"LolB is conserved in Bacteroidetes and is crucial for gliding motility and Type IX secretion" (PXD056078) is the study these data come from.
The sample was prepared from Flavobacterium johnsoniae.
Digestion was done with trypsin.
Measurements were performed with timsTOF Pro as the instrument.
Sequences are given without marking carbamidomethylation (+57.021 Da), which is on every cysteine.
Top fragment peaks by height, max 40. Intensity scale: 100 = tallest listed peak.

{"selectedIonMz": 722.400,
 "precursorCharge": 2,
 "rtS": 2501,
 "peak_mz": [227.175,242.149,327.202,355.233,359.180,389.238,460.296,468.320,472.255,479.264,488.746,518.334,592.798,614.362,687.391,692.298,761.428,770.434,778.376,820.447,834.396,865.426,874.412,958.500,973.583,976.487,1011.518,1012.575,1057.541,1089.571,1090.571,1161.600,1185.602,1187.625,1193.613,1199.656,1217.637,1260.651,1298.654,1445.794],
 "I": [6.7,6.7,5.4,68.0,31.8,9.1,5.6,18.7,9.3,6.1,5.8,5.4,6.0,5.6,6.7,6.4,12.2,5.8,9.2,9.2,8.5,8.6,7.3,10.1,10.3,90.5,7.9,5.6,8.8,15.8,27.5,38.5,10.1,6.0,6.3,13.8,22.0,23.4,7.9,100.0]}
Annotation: y6 at 778.376, y8 at 976.487, y8 2+ at 488.746, y9 at 1089.571, y10 at 1217.637, b2 at 227.175, b3 at 355.233, b4 at 468.320, b9 at 1012.575
Best match: LIQLPTQAFEQR, 90%
PTMs: none | Elemental formula: C65H106N18O19 | Share of listed intensity explained: 36% | Bonds covered: 5 of 11 | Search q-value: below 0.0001 | Stretches of unproven order: P5-T6, Q7-F9, E10-R12